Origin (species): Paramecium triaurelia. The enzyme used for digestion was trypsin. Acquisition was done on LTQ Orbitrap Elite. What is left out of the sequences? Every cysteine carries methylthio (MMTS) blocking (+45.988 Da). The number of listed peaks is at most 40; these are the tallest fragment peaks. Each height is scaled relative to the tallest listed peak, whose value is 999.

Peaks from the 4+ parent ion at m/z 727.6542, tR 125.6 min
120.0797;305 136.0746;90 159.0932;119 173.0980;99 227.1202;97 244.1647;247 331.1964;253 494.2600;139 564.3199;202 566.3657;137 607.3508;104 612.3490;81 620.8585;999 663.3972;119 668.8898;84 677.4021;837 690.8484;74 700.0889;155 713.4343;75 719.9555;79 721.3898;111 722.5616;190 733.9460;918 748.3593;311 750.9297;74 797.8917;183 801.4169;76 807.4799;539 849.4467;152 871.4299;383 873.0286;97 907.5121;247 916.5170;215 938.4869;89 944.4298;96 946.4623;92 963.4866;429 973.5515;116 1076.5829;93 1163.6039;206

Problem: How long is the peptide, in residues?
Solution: 24 residues.

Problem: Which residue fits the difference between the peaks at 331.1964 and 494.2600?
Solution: Spacing 163.0636 -> tyrosine (Y), residue mass 163.0633.

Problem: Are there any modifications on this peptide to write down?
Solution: No reportable modification.

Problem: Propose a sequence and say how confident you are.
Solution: KFRPQLQTQLILFMSLNQNIYSPK (confidence 0.99)

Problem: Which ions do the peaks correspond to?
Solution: y2 +PK 244.1647, y3 +S 331.1964, y4 +Y 494.2600, y5 +I 607.3508, y6 +N 721.3898, y7 +Q 849.4467, y8 +N 963.4866, y9 +L 1076.5829, y10 +S 1163.6039, b9(2+) 564.3199, b10(2+) +L 620.8585, b11(2+) +I 677.4021, b12(2+) +L 733.9460, b13(2+) +F 807.4799, b15(2+) +MS 916.5170, y8-NH3 946.4623, b10-NH3(2+) 612.3490, b11-NH3(2+) 668.8898, b15-H2O(2+) 907.5121, imm. F 120.0797, imm. Y 136.0746

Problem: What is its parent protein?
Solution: Uncharacterized protein (POCTA_138.1.T0710179, A0A8S1VPL6, Paramecium octaurelia), residues 43 to 66 (other genes whose proteins hold it: 1).

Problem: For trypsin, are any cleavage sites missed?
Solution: The number of missed sites is 1: after K1.